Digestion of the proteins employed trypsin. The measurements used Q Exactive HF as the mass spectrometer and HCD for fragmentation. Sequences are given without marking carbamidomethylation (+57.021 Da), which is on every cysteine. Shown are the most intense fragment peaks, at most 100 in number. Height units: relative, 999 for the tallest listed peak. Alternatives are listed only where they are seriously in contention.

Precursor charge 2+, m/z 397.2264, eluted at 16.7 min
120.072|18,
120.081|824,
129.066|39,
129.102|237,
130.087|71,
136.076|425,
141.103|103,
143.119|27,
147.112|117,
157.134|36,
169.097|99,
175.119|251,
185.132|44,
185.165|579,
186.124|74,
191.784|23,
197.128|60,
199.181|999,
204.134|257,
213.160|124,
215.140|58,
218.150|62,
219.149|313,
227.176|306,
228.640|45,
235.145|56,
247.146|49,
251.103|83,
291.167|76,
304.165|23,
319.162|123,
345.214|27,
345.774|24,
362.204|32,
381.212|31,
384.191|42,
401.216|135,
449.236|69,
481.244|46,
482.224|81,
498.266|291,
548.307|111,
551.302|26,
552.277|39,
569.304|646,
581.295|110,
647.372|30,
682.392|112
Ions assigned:
m/z 147.112: y1 +K
m/z 204.134: y2 +G
m/z 319.162: y3 +D
m/z 482.224: y4 +Y
m/z 581.295: y5 +V
m/z 213.160: b2 +VI
m/z 129.102: y1-H2O
m/z 130.087: y1-NH3
m/z 186.124: y2-H2O
m/z 185.165: a2
m/z 136.076: immonium Y
Best match: VIVYDGK
ID confidence: strong
Chemical formula: C37H60N8O11; Theoretical neutral mass: 792.4382 Da; Precursor error: +0.1 ppm; Backbone bonds with an ion: 5 of 6; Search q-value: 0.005; Precursor neutral mass: 792.438 Da